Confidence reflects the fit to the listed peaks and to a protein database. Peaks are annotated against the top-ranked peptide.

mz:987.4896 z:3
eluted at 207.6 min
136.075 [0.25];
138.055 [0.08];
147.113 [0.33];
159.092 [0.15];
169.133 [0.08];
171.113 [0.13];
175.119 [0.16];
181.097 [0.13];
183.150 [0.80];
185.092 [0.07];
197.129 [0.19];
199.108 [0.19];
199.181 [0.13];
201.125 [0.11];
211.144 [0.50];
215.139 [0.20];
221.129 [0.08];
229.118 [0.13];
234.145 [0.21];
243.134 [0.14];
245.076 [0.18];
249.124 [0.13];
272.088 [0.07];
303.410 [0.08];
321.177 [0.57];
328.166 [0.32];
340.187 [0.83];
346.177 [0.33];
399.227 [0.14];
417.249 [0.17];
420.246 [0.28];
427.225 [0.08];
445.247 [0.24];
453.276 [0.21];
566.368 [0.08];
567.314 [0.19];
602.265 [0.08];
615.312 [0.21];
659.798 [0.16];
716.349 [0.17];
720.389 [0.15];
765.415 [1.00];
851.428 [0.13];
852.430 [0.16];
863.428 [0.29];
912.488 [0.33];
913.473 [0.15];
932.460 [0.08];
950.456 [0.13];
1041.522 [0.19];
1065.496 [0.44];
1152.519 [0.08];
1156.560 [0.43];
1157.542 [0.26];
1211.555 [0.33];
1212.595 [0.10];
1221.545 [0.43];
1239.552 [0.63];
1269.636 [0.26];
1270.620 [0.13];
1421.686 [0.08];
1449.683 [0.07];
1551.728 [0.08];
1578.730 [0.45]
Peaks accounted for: {"147.113": "y1 +K", "234.145": "y2 +S", "321.177": "y3 +S", "420.246": "y4 +V", "567.314": "y5 +F", "765.415": "y7 +PT", "912.488": "y8 +F", "1041.522": "y9 +E", "1156.560": "y10 +D", "1269.636": "y11 +I", "615.312": "b5", "863.428": "b7 +TF", "950.456": "b8 +S", "1065.496": "b9 +D", "1152.519": "b10 +S", "1239.552": "b11 +S", "1449.683": "b13 +PI", "1578.730": "b14 +E", "1221.545": "b11-H2O", "659.798": "b12-H2O(2+)", "1211.555": "a11", "1421.686": "a13", "171.113": "internal-PT-CO", "181.097": "internal-PT-H2O", "183.150": "internal-PI-CO", "185.092": "internal-SP", "199.108": "internal-PT", "201.125": "internal-ID-CO", "211.144": "internal-PI", "215.139": "internal-IE-CO", "221.129": "internal-TF-CO", "229.118": "internal-ID", "243.134": "internal-IE", "245.076": "internal-DE", "249.124": "internal-TF", "328.166": "internal-FPT-H2O", "340.187": "internal-PIE", "346.177": "internal-FPT", "445.247": "internal-PTFV"}
Rank 1: IRESETFSDSSPIEIIDEFPTFVSSK
Confidence in the match: 99%
Modified residues: none
Precursor mass error: +4.4 ppm
Share of listed intensity explained: 78%
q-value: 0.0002
Organism: Felis catus
Neutral mass: 2959.447 Da

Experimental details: Organism: Felis catus. Resource study building a PeptideAtlas of the domestic cat proteome from immortalized feline cell lines, several tissues and serum using DDA proteomics. Tissues come from a single healthy cat, acquired as technical replicate runs; the aim is identification coverage, not comparison between groups. Conditions of this sample: material: brain tissue; health: healthy. The sample was digested using trypsin. The measurements used Q Exactive HF as the mass spectrometer and HCD for fragmentation.